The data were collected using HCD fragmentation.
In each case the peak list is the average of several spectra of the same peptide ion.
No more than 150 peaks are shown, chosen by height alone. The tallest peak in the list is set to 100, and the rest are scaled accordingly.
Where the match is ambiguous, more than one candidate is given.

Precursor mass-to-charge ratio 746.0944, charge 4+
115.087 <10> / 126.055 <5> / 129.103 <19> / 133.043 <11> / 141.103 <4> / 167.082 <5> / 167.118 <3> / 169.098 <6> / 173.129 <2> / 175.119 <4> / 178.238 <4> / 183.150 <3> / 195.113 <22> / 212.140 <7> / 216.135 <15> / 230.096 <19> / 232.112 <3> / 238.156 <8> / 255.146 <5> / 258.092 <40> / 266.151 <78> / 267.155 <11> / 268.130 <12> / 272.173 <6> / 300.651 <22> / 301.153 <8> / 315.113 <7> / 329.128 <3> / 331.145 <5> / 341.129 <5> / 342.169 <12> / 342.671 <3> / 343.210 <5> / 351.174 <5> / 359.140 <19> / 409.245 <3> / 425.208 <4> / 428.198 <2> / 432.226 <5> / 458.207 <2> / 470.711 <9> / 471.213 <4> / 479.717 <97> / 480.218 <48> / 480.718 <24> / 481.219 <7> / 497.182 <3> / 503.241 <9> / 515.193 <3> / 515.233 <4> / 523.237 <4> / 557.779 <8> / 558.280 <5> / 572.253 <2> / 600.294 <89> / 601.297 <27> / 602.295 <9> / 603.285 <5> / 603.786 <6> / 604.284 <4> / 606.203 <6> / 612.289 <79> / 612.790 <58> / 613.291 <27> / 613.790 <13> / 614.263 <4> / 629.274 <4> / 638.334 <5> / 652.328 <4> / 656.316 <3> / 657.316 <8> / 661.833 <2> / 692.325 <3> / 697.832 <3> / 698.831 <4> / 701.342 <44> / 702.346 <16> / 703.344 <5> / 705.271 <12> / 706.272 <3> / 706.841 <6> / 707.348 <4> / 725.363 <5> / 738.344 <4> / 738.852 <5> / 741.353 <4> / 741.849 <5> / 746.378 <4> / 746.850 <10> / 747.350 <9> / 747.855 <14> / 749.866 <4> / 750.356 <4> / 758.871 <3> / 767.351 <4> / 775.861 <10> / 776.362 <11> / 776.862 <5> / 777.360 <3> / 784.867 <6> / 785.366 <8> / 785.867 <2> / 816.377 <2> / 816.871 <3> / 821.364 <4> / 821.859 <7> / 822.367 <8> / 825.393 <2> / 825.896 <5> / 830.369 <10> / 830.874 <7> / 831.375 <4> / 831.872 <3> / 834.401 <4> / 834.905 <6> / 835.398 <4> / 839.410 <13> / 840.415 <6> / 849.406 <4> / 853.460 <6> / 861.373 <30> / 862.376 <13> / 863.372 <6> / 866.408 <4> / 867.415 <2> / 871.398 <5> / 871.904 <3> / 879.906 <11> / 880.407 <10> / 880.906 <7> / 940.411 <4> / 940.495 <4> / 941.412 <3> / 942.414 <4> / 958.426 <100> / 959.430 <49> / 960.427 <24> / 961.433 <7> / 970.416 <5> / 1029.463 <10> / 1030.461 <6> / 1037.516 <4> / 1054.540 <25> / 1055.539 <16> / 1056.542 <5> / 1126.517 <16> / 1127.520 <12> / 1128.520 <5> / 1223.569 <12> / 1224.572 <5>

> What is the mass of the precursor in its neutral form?
M = (m/z − 1.00728) × 4 = 2980.348 Da.

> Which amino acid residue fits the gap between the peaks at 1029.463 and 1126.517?
They sit 97.054 apart, and that matches proline (P) (residue mass 97.053).

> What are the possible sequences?
SKPIGPC[Carbamidomethyl]LSNPC[Carbamidomethyl]TSC[Carbamidomethyl]VPPAPC[Carbamidomethyl]TPC[Carbamidomethyl]APR
Match probability: 0.99

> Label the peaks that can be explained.
133.043: imm(C(cam)); 141.103: PA-28 internal; 167.118: PP-28 internal; 169.098: PA internal; 175.119: y1; 195.113: PP internal; 216.135: b2; 230.096: PC[Carbamidomethyl]-28 internal; 255.146: y2-17; 258.092: PC[Carbamidomethyl] internal; 266.151: PPA internal; 267.155: PPA internal 13C; 272.173: y2; 300.651: y5^2+; 301.153: y5^2+ 13C; 315.113: GPC[Carbamidomethyl] internal; 329.128: APC[Carbamidomethyl] internal; 341.129: PC[Carbamidomethyl]T-18 internal; 342.169: y6-18^2+; 342.671: y6-18^2+ 13C; 343.210: y3; 351.174: y6^2+; 359.140: PC[Carbamidomethyl]T internal; 409.245: b4-17; 428.198: IGPC[Carbamidomethyl] internal; 458.207: PC[Carbamidomethyl]LS internal; 470.711: y8-18^2+; 471.213: y8-18^2+ 13C; 479.717: y8^2+; 480.218: y8^2+ 13C; 480.718: y8^2+ 13C2; 481.219: y8^2+ 13C3; 503.241: y4; 515.233: y9^2+; 523.237: PPAPC[Carbamidomethyl] internal; 572.253: PC[Carbamidomethyl]LSN internal; 600.294: y5; 601.297: y5 13C; 602.295: y5 13C2; 603.285: y11-18^2+; 603.786: y11-18^2+ 13C; 604.284: y11-18^2+ 13C2; 606.203: PC[Carbamidomethyl]TSC[Carbamidomethyl] internal; 612.289: y11^2+; 612.790: y11^2+ 13C; 613.291: y11^2+ 13C2; 613.790: y11^2+ 13C3; 638.334: PIGPC[Carbamidomethyl]L internal; 656.316: b12^2+; 692.325: y25^4+; 697.832: b13-18^2+; 701.342: y6; 702.346: y6 13C; 703.344: y6 13C2; 705.271: PC[Carbamidomethyl]TSC[Carbamidomethyl]V internal; 706.272: PC[Carbamidomethyl]TSC[Carbamidomethyl]V internal 13C; 706.841: b13^2+; 707.348: b13^2+ 13C; 741.353: b14-18^2+; 741.849: b14-18^2+ 13C; 750.356: b14^2+; 821.364: b15-18^2+; 821.859: b15-17^2+; 822.367: b15-17^2+ 13C; 830.369: b15^2+; 830.874: b15^2+ 13C; 831.375: b15^2+ 13C2; 831.872: b15^2+ 13C3; 853.460: b8; 861.373: y7; 862.376: y7 13C; 863.372: y7 13C2; 871.398: b16-17^2+; 871.904: b16-17^2+ 13C; 879.906: b16^2+; 880.407: b16^2+ 13C; 880.906: b16^2+ 13C2; 940.411: y8-18; 940.495: b9; 941.412: y8-18 13C; 942.414: y8-18 13C2; 958.426: y8; 959.430: y8 13C; 960.427: y8 13C2; 961.433: y8 13C3; 1029.463: y9; 1030.461: y9 13C; 1037.516: b10-17; 1054.540: b10; 1055.539: b10 13C; 1056.542: b10 13C2; 1126.517: y10; 1127.520: y10 13C; 1128.520: y10 13C2; 1223.569: y11; 1224.572: y11 13C